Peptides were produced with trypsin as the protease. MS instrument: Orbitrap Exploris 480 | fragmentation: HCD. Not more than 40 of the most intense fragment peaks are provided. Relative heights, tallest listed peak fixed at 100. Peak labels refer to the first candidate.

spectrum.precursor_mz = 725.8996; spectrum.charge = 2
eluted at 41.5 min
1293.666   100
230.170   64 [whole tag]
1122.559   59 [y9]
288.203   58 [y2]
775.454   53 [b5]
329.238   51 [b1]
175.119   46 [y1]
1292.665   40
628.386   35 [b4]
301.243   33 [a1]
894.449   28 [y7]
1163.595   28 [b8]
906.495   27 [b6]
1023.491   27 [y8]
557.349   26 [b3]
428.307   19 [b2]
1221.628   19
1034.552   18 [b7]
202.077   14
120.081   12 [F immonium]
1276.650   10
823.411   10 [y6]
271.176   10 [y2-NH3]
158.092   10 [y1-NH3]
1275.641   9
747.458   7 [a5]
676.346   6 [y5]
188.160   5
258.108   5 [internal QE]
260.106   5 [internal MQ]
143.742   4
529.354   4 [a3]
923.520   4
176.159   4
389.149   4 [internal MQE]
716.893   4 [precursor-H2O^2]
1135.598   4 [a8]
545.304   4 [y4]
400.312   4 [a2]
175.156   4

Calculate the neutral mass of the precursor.
1449.785 Da, i.e. (m/z − 1.00728) × 2.

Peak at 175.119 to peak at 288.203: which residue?
Spacing 113.084 -> leucine or isoleucine (L/I), residue mass 113.084.

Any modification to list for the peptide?
Yes, specifically a TMT 6/10/11-plex tag on the N-terminus.

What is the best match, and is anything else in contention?
[TMT6plex]-VVEAFMQEIR, secure

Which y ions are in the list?
y1, y2, y4, y5, y6, y7, y8 and y9.